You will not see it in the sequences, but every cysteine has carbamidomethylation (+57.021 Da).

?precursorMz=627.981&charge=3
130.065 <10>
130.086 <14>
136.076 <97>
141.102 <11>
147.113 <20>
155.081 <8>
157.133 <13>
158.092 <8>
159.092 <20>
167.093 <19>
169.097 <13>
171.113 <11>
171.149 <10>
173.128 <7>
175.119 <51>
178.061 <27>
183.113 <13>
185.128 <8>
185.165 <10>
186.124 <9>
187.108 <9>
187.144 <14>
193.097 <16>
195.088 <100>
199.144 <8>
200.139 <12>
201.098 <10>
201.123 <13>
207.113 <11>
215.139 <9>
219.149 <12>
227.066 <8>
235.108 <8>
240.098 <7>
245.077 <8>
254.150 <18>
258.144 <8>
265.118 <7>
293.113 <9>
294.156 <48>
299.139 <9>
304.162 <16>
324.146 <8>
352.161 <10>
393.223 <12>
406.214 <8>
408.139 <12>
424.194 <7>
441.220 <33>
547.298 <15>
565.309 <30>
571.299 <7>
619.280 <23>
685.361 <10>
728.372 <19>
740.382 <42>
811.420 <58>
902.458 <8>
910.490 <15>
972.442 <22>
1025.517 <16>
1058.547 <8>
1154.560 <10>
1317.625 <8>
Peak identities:
y1 175.119
y2 304.162
y3 441.220
y5 740.382
y6 811.420
y6^2 406.214
y7 910.490
y8 1025.517
y9 1154.560
y10 1317.625
b2 195.088
b3 294.156
b4 393.223
b6 565.309
b7 728.372
b9 972.442
y1-NH3 158.092
y3-NH3 424.194
b6-H2O 547.298
a2 167.093
internal AL-CO 157.133
internal VA 171.113
internal VV-CO 171.149
internal VT-CO 173.128
internal VT-H2O 183.113
internal AL 185.128
internal VV 199.144
internal VT 201.123
internal AY-CO 207.113
internal ED-H2O 227.066
internal AY 235.108
internal ED 245.077
internal YE-CO 265.118
internal YE 293.113
internal WH 324.146
internal YED 408.139
imm Y 136.076
imm W 159.092
Peptide matches:
1. GHVVTAYEDVALWHER - very high
Calculated monoisotopic mass: 1880.9169 Da
Bonds covered: 12 of 15
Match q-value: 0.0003
Neutral mass: 1880.921 Da
Order not shown by the fragments: G1-H2, T5-A6, L12-W13

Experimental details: The digestion used trypsin. The peptide ions were fragmented by HCD; the mass spectrometer was Q Exactive.